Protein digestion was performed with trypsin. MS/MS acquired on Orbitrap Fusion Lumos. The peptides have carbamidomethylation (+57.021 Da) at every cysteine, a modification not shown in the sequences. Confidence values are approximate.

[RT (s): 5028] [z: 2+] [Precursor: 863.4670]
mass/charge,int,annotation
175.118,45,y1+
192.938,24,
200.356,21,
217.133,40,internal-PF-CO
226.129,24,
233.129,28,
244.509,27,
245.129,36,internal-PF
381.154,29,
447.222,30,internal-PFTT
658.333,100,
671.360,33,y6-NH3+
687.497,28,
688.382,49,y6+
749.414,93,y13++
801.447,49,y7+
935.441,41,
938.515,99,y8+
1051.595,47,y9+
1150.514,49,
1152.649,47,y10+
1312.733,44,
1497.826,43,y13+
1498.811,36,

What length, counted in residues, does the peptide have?
A total of 15 residues.

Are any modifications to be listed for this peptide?
The answer is no.

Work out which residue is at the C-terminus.
Arginine (R).

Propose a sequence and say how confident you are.
1) VEPFTTLHIQLQSGR (prob. 99%)

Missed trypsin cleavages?
It has none.

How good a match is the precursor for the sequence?
Since the calculated m/z is 863.4678, the error works out to -0.9 ppm.

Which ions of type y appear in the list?
y1, y6, y7, y8, y9, y10 and y13.

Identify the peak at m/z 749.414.
You are looking at y13++ at m/z 749.414, which corresponds to the last 13 residues (PFTTLHIQLQSGR), charge 2+.